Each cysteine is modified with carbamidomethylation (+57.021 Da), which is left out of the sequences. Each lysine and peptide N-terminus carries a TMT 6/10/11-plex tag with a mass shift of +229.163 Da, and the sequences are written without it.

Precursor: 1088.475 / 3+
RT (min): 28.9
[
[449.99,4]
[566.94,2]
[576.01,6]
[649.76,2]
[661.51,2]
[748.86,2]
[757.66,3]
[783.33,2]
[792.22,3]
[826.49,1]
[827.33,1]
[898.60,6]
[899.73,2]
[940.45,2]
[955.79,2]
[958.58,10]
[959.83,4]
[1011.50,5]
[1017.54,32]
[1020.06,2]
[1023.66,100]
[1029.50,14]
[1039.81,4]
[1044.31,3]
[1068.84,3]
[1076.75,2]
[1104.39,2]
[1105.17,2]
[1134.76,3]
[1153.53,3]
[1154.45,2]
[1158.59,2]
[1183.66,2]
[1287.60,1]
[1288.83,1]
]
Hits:
1. RVIGQDHDFSES[Phospho]S[Phospho]EEEAPAEASSGALR (weak, 40%)
2. RVIGQDHDFS[Phospho]ESS[Phospho]EEEAPAEASSGALR (very weak, 30%)
3. RVIGQDHDFS[Phospho]ES[Phospho]SEEEAPAEASSGALR (very weak, 25%)
From protein: Nuclear autoantigen Sp-100 (SP100, P23497)
Residues: 398-424
Taxon: Homo sapiens
Measured neutral mass: 3262.403 Da
Fragment ions, assuming the first:
y(10)	958.58
y(11)	1029.50
b(6)	898.60
b(6)++	449.99
b(8)++	576.01
b(11)++	757.66
y(11)-H2O	1011.50
y(21)-H3PO4++	1134.76
b(7)-H2O	1017.54
b(16)-H3PO4++	1068.84
b(17)-H3PO4++	1104.39
b(6) isotope	899.73

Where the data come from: The analysed material came from Homo sapiens. Protease for the digest: trypsin. The experiment used Orbitrap Fusion Lumos as its mass spectrometer. Fragment masses are of low resolution, good to about 0.5 m/z.